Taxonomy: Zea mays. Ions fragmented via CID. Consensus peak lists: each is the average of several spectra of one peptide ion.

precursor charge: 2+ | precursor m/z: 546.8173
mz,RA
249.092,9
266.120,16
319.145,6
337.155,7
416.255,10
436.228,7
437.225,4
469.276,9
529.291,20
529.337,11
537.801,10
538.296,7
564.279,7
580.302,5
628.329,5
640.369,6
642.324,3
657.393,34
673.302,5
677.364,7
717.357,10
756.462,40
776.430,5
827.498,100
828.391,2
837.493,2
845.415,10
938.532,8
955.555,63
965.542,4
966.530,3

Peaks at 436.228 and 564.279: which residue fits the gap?
The interval measures 128.051 and matches glutamine (Q), residue mass 128.059.

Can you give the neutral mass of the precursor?
Neutral mass: 1091.620 Da; formula: (m/z − 1.00728) × 2.

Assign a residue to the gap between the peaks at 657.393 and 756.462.
The residue mass of valine (V) is 99.068, which matches the gap of 99.069.

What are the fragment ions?
416.255 y4
529.337 y5 +I
657.393 y6 +Q
756.462 y7 +V
827.498 y8 +A
955.555 y9 +Q
266.120 b2 +HQ
337.155 b3 +A
436.228 b4 +V
564.279 b5 +Q
677.364 b6 +I
776.430 b7 +V
640.369 y6-NH3
938.532 y9-NH3
249.092 b2-NH3
319.145 b3-H2O
537.801 prec-H2O^2+
538.296 prec-NH3^2+
437.225 b4 iso1

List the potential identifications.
{"HQAVQIVAAR": 0.99}

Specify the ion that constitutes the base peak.
m/z 827.498: y8, the last 8 residues (AVQIVAAR), charge 1+.

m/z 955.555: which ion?
At m/z 955.555: y9, corresponding to the last 9 residues (QAVQIVAAR), charge 1+.

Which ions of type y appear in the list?
y4, y5, y6, y7, y8 and y9.

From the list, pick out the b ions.
b2, b3, b4, b5, b6 and b7.